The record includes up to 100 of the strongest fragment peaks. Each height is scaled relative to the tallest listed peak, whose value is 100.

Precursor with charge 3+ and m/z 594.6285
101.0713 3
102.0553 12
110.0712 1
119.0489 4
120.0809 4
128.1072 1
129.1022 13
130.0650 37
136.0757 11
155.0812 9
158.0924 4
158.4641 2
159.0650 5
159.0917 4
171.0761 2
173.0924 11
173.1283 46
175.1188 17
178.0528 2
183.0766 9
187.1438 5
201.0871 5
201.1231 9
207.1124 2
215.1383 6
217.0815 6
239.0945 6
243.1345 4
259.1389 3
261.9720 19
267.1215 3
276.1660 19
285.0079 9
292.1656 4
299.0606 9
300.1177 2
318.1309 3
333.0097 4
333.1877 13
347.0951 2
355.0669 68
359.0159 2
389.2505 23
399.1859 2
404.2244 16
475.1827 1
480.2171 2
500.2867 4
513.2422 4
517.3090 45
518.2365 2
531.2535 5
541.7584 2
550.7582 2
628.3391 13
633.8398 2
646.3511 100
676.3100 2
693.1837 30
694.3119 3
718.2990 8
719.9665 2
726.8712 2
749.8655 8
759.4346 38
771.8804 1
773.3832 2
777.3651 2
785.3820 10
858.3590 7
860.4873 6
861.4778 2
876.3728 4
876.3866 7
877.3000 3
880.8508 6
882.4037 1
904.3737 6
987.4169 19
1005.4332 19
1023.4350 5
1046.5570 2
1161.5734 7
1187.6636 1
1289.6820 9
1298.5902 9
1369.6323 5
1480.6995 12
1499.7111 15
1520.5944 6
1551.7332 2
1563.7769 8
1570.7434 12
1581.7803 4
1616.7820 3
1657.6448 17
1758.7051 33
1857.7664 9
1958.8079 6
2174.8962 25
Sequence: EAEYKDWTIEQITR
Estimated confidence: secure
Runners-up: none
Theoretical neutral mass: 1780.8632 Da
Precursor error: +0.3 ppm
Matched intensity: 40%
Backbone bonds with an ion: 12 of 13
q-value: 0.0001
Protein: Tryptophanase (tnaA, Q8XB34)
Location: 242-255
Observed mass: 1780.864 Da
What each peak is: 646.3511 -> y5, 517.3090 -> y4, 759.4346 -> y6, 389.2505 -> y3, 1005.4332 -> b8-H2O, 276.1660 -> y2, 175.1188 -> y1, 628.3391 -> y5-H2O, 102.0553 -> a1, 136.0757 -> immonium Y, 173.0924 -> a2, 1289.6820 -> y10, 183.0766 -> b2-H2O, 1563.7769 -> y12-H2O, 718.2990 -> b6-H2O, 1161.5734 -> y9, 860.4873 -> y7, 904.3737 -> b7-H2O, 531.2535 -> internal KDWT, 1023.4350 -> b8, 201.0871 -> b2, 500.2867 -> y4-NH3, 1581.7803 -> y12, 159.0917 -> immonium W, 158.0924 -> y1-NH3, 259.1389 -> y2-NH3, 101.0713 -> immonium Q, 726.8712 -> y11 2+, 1046.5570 -> y8, 475.1827 -> b4-H2O

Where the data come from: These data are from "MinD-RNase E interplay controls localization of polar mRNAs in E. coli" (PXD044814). Species of origin: Escherichia coli. Proteins were proteolysed with trypsin. Source instrument: Q Exactive Plus. Fragments with a clear isotope pattern were recalculated as singly charged ions.